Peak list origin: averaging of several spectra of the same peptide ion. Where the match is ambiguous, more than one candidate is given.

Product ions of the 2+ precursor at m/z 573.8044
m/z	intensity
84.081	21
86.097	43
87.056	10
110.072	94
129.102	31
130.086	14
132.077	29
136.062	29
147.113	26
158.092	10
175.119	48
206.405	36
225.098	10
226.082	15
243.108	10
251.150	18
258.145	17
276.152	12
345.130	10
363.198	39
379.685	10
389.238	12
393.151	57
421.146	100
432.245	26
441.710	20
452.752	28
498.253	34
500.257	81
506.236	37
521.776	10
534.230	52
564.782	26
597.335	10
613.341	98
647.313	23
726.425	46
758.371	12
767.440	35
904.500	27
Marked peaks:
147.11 y1
276.15 y2
389.24 y3
597.34 y5
767.44 y7
904.50 y8
452.75 y8++
243.11 b2
758.37 b7
379.69 b7++
129.10 y1-H2O
130.09 y1-NH3
258.15 y2-H2O
225.10 b2-H2O
226.08 b2-NH3
87.06 a1
84.08 imm(K-NH3)
86.10 imm(L/I)
110.07 imm(H)
Proposed sequence: NQHGLAHLEK - very high
Mods: none; Elemental formula: C49H79N17O15; Monoisotopic mass: 1145.5942 Da; Matched intensity: 35%; Bond coverage: 6 of 9; From protein: Sensor protein TorS (torS, P39453); Protein's organism: Escherichia coli

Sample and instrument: This one is from Escherichia coli. Precursor fragmentation: HCD.